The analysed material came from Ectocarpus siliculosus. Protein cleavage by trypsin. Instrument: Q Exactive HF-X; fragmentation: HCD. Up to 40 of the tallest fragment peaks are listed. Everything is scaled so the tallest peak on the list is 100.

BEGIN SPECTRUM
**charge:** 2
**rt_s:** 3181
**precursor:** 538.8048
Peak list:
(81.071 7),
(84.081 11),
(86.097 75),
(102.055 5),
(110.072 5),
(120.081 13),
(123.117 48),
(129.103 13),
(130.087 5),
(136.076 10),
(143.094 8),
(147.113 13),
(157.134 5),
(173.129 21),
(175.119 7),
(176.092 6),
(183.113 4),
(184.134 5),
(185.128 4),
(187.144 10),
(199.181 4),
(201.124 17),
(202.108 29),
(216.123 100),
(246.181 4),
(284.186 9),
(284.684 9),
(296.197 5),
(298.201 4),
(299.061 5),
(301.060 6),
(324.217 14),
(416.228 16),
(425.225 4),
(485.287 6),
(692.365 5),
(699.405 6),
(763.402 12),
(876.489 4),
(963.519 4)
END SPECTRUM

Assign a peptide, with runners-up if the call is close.
LSLAM(+15.99)DAIVK (0.99)

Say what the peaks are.
147.11 -> y1; 246.18 -> y2; 692.37 -> y6; 763.40 -> y7; 876.49 -> y8; 963.52 -> y9; 201.12 -> b2; 129.10 -> y1-H2O; 130.09 -> y1-NH3; 699.41 -> y7-CH4SO; 183.11 -> b2-H2O; 296.20 -> b3-H2O; 173.13 -> a2; 84.08 -> immonium K-NH3; 86.10 -> immonium L/I

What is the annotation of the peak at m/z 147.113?
The ion at m/z 147.113 is y1, corresponding to the last residue (K), charge 1+.

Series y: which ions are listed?
y1, y2, y6, y7, y8 and y9.

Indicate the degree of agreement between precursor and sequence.
The deviation from the calculated m/z of 538.8046 is +0.3 ppm.